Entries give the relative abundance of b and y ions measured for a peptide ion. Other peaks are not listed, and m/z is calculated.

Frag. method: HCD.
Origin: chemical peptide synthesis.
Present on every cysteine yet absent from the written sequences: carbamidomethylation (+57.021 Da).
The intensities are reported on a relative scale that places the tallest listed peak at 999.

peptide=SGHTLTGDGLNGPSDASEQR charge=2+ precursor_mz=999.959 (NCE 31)
175.119, 164 <y_1>
282.120, 550 <b_3>
303.178, 305 <y_2>
383.167, 779 <b_4>
496.251, 340 <b_5>
519.252, 106 <y_4>
590.289, 675 <y_5>
597.299, 323 <b_6>
654.321, 89 <b_7>
769.348, 217 <b_8>
826.369, 123 <b_9>
889.401, 324 <y_8>
927.932, 200 <y_18 2+>
939.453, 120 <b_10>
946.422, 699 <y_9>
1053.496, 147 <b_11>
1060.465, 607 <y_10>
1230.571, 999 <y_12>
1345.598, 115 <y_13>
1402.619, 788 <y_14>
1503.667, 859 <y_15>
1616.751, 344 <y_16>
1717.799, 358 <y_17>

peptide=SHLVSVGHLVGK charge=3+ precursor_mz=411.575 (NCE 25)
147.113, 530 <y_1>
204.134, 216 <y_2>
225.098, 999 <b_2>
277.176, 216 <y_5 2+>
303.203, 135 <y_3>
305.687, 161 <y_6 2+>
338.182, 257 <b_3>
398.737, 324 <y_8 2+>
409.219, 429 <b_8 2+>
416.287, 219 <y_4>
437.251, 94 <b_4>
448.272, 294 <y_9 2+>
465.761, 183 <b_9 2+>
504.814, 598 <y_10 2+>
515.296, 222 <b_10 2+>
524.283, 172 <b_5>
543.806, 249 <b_11 2+>
573.343, 77 <y_11 2+>
610.367, 239 <y_6>
796.468, 420 <y_8>

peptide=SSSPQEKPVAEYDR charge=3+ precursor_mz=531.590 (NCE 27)
175.071, 141 <b_2>
175.119, 58 <y_1>
262.103, 25 <b_3>
290.146, 27 <y_2>
327.148, 28 <y_5 2+>
372.680, 8 <b_7 2+>
421.206, 13 <b_8 2+>
425.209, 97 <y_7 2+>
453.209, 127 <y_3>
470.740, 19 <b_9 2+>
489.256, 47 <y_8 2+>
553.777, 64 <y_9 2+>
582.252, 103 <y_4>
616.257, 20 <b_6>
617.807, 128 <y_10 2+>
652.312, 14 <b_12 2+>
653.289, 162 <y_5>
666.333, 999 <y_11 2+>
709.849, 592 <y_12 2+>
744.352, 33 <b_7>
752.357, 28 <y_6>
753.365, 89 <y_13 2+>
849.410, 147 <y_7>
977.505, 14 <y_8>
1106.548, 15 <y_9>

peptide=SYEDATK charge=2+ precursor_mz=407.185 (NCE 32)
147.113, 337 <y_1>
248.160, 401 <y_2>
251.103, 145 <b_2>
319.198, 388 <y_3>
363.669, 48 <y_6 2+>
380.145, 14 <b_3>
434.225, 331 <y_4>
563.267, 999 <y_5>
726.330, 196 <y_6>

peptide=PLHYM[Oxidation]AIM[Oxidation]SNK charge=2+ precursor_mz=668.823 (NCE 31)
147.113, 180 <y_1>
211.144, 65 <b_2>
261.156, 124 <y_2>
348.203, 438 <b_3>
421.715, 37 <b_7 2+>
495.223, 151 <y_4>
495.225, 151 <y_8 2+>
495.233, 151 <b_8 2+>
511.266, 123 <b_4>
563.755, 999 <y_9 2+>
608.307, 42 <y_5>
620.297, 146 <y_10 2+>
679.344, 112 <y_6>
729.339, 112 <b_6>
826.380, 127 <y_7>
842.423, 174 <b_7>
989.443, 388 <y_8>
989.458, 388 <b_8>
1126.502, 117 <y_9>

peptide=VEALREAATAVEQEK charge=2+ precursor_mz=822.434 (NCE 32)
147.113, 415 <y_1>
229.118, 175 <b_2>
276.155, 366 <y_2>
300.155, 122 <b_3>
404.214, 315 <y_3>
471.256, 71 <b_9 2+>
506.775, 226 <b_10 2+>
533.257, 435 <y_4>
556.309, 60 <b_11 2+>
569.341, 75 <b_5>
632.325, 188 <y_5>
703.362, 185 <y_6>
708.378, 517 <y_13 2+>
749.381, 73 <b_14 2+>
769.420, 126 <b_7>
804.410, 275 <y_7>
840.457, 215 <b_8>
875.447, 68 <y_8>
941.505, 224 <b_9>
946.484, 51 <y_9>
1012.542, 905 <b_10>
1075.527, 73 <y_10>
1111.611, 922 <b_11>
1240.653, 999 <b_12>
1368.712, 340 <b_13>
1497.754, 218 <b_14>

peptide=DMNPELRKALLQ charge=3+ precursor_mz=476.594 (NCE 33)
147.076, 837 <y_1>
247.075, 199 <b_2>
260.160, 281 <y_2>
361.118, 29 <b_3>
373.245, 17 <y_3>
421.285, 76 <y_7 2+>
444.282, 11 <y_4>
485.806, 40 <y_8 2+>
534.332, 999 <y_9 2+>
572.377, 19 <y_5>
591.354, 711 <y_10 2+>
656.874, 28 <y_11 2+>
728.478, 20 <y_6>
841.562, 49 <y_7>
970.604, 36 <y_8>
1067.657, 16 <y_9>

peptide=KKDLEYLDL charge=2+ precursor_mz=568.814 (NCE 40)
132.102, 957 <y_1>
243.158, 7 <b_4 2+>
247.129, 999 <y_2>
257.197, 278 <b_2>
307.679, 19 <b_5 2+>
360.213, 19 <y_3>
372.224, 172 <b_3>
389.211, 67 <b_6 2+>
445.753, 13 <b_7 2+>
485.308, 159 <b_4>
614.351, 284 <b_5>
777.414, 366 <b_6>
890.498, 88 <b_7>
1005.525, 68 <b_8>

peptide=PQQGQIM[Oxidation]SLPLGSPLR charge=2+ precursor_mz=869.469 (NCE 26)
175.119, 50 <y_1>
226.119, 300 <b_2>
354.177, 261 <b_3>
385.256, 171 <y_3>
411.199, 54 <b_4>
472.288, 53 <y_4>
529.309, 178 <y_5>
539.257, 179 <b_5>
600.344, 5 <y_11 2+>
642.393, 31 <y_6>
652.341, 179 <b_6>
739.446, 999 <y_7>
756.914, 193 <y_14 2+>
799.377, 77 <b_7>
820.943, 72 <y_15 2+>
886.409, 50 <b_8>
939.562, 235 <y_9>
999.493, 241 <b_9>
1086.598, 259 <y_10>
1096.546, 8 <b_10>
1199.682, 172 <y_11>
1209.630, 37 <b_11>
1266.651, 12 <b_12>
1327.740, 38 <y_12>
1353.683, 31 <b_13>
1384.762, 156 <y_13>
1512.820, 110 <y_14>
1563.820, 7 <b_15>

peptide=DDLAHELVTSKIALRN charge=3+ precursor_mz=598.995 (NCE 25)
133.061, 131 <y_1>
231.061, 179 <b_2>
289.162, 36 <y_2>
293.687, 114 <y_5 2+>
344.145, 403 <b_3>
357.735, 130 <y_6 2+>
401.251, 135 <y_7 2+>
402.246, 141 <y_3>
415.182, 168 <b_4>
451.775, 265 <y_8 2+>
473.283, 611 <y_4>
497.746, 59 <b_9 2+>
501.309, 92 <y_9 2+>
552.241, 136 <b_5>
557.851, 132 <y_10 2+>
586.367, 913 <y_5>
605.309, 104 <b_11 2+>
622.372, 428 <y_11 2+>
661.851, 272 <b_12 2+>
681.284, 89 <b_6>
690.902, 999 <y_12 2+>
697.370, 120 <b_13 2+>
714.462, 78 <y_6>
726.420, 794 <y_13 2+>
782.962, 134 <y_14 2+>
794.368, 193 <b_7>
801.494, 125 <y_7>
893.436, 246 <b_8>
902.542, 56 <y_8>
994.484, 124 <b_9>
1081.516, 53 <b_10>

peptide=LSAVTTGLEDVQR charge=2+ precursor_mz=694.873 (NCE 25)
175.119, 77 <y_1>
201.123, 171 <b_2>
272.160, 301 <b_3>
303.178, 62 <y_2>
371.229, 315 <b_4>
402.246, 62 <y_3>
408.714, 15 <y_7 2+>
459.238, 44 <y_8 2+>
472.277, 125 <b_5>
509.762, 82 <y_9 2+>
517.273, 133 <y_4>
559.296, 55 <y_10 2+>
573.324, 50 <b_6>
594.815, 71 <y_11 2+>
630.346, 51 <b_7>
646.315, 231 <y_5>
759.400, 159 <y_6>
816.421, 584 <y_7>
872.472, 39 <b_9>
917.469, 609 <y_8>
987.499, 24 <b_10>
1018.516, 999 <y_9>
1117.585, 139 <y_10>
1188.622, 97 <y_11>
1275.654, 28 <y_12>

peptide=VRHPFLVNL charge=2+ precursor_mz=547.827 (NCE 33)
132.102, 122 <y_1>
245.648, 26 <b_4 2+>
246.145, 352 <y_2>
256.177, 158 <b_2>
319.182, 764 <b_5 2+>
345.213, 42 <y_3>
375.724, 952 <b_6 2+>
393.236, 409 <b_3>
425.258, 330 <b_7 2+>
482.280, 162 <b_8 2+>
490.288, 45 <b_4>
637.357, 623 <b_5>
702.419, 25 <y_6>
750.441, 999 <b_6>
849.509, 657 <b_7>
963.552, 161 <b_8>